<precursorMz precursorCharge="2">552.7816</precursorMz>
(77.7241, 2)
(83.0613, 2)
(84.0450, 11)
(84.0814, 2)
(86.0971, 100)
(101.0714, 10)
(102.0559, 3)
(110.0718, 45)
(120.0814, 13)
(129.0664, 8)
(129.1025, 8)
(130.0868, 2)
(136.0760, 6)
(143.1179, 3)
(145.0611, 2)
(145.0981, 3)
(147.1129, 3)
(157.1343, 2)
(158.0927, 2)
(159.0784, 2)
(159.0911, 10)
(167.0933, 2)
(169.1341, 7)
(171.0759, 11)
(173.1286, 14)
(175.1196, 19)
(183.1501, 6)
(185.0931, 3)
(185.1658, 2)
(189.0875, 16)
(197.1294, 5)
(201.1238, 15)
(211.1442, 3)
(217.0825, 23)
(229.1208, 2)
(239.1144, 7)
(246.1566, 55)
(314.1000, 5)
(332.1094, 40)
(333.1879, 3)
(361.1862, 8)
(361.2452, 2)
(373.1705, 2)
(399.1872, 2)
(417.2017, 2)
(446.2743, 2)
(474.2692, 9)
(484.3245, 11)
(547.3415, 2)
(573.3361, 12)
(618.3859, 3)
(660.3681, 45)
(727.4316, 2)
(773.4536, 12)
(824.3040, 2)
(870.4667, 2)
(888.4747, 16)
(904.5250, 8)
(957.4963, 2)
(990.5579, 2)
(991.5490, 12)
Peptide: TDDLSVIDAR, secure
Elemental formula: C45H77N13O19 | Bond coverage: 8 of 9 | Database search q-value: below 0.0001 | Observed mass: 1103.549 Da
Interpreted peaks: 86.10 imm(L/I), 246.16 y2, 660.37 y6, 332.11 b3, 217.08 b2, 175.12 y1, 189.09 a2, 888.47 y8, 201.12 internal LS, 173.13 internal LS-CO, 573.34 y5, 773.45 y7, 474.27 y4, 361.19 y3, 314.10 b3-H2O, 229.12 internal DL, 158.09 y1-NH3, 870.47 y8-H2O

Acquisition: The origin of the sample is Microbacterium sp. The sample: strain: HG3. Proteins were cut into peptides with trypsin. Tandem mass spectra were obtained on Q Exactive HF.